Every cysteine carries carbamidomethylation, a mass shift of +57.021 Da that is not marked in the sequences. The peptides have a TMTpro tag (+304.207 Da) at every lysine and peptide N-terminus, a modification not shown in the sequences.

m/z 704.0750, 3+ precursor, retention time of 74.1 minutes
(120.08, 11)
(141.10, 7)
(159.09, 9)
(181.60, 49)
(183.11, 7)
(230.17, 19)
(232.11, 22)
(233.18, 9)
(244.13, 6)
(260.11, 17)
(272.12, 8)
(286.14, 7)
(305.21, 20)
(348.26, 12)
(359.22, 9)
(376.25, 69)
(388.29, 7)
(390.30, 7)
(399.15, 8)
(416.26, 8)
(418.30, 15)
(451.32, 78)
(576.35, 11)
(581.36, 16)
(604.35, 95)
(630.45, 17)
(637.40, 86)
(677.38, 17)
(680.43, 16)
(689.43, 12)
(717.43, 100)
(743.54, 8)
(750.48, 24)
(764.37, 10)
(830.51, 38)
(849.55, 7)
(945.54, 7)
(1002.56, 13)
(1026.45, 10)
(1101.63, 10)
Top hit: APMILN[Deamidated]GVCVIWK
Confidence: 99%
Elemental formula: C85[13C]14H162N18[15N]4O23S2
Monoisotopic mass: 2109.1976 Da
Intensity explained: 72%
Backbone bonds with an ion: 11 of 12
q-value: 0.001
Measured neutral mass: 2109.203 Da
Residues the ladder does not order: P2-M3
Interpreted peaks: [(159.09, "imm W"), (232.11, "internal-VC-28"), (260.11, "internal-VC"), (272.12, "internal-N[Deamidated]GV"), (286.14, "internal-LN[Deamidated]G"), (305.21, "tag ion"), (348.26, "a1"), (376.25, "b1"), (451.32, "y1"), (576.35, "a3"), (604.35, "b3"), (637.40, "y2"), (689.43, "a4"), (717.43, "b4"), (750.48, "y3"), (830.51, "b5"), (849.55, "y4"), (945.54, "b6"), (1002.56, "b7"), (1101.63, "b8")]

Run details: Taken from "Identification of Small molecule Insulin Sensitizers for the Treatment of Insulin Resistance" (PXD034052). The sample was sourced from Mus musculus. Recorded for this sample: multiplex: pooled TMTpro-16plex channels of mixed experimental conditions. Peptides were produced with trypsin as the protease. Fragmentation was carried out by HCD, with Orbitrap Eclipse as the instrument.